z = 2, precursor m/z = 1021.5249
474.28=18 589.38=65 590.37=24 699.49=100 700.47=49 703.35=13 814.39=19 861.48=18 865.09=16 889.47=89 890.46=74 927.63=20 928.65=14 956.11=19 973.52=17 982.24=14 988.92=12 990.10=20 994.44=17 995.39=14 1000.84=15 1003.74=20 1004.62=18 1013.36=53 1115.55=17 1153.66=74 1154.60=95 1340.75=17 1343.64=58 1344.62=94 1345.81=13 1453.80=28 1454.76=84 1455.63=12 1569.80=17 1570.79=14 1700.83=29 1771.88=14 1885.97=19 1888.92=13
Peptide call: [TMT6plex]-LMDNGEPELDIISNPR
Confidence in the match: 99%
Formula: C84[13C]4H145N22[15N]O30S
Monoisotopic mass: 2041.0353 Da
Precursor mass error: -0.0 ppm
Cleavages seen: 8 of 15
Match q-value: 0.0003
Protein's organism: Homo sapiens
Ion assignments:
* 474.28 = b2
* 589.38 = b3
* 590.37 = b3 isotope
* 699.49 = y6
* 700.47 = y6 isotope
* 703.35 = b4
* 814.39 = y7
* 861.48 = a6
* 889.47 = b6
* 927.63 = y8
* 928.65 = y8 isotope
* 1013.36 = prec-NH3 2+
* 1115.55 = b8
* 1153.66 = y10
* 1343.64 = b10
* 1453.80 = y13
* 1569.80 = b12
* 1570.79 = b12 isotope

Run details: The analysed material came from Homo sapiens. Conditions of this sample: fraction: 17. Proteins were cut into peptides with trypsin. Instrument and fragmentation method: Orbitrap Fusion Lumos, CID. MS2 resolution: low (0.5 m/z tolerance).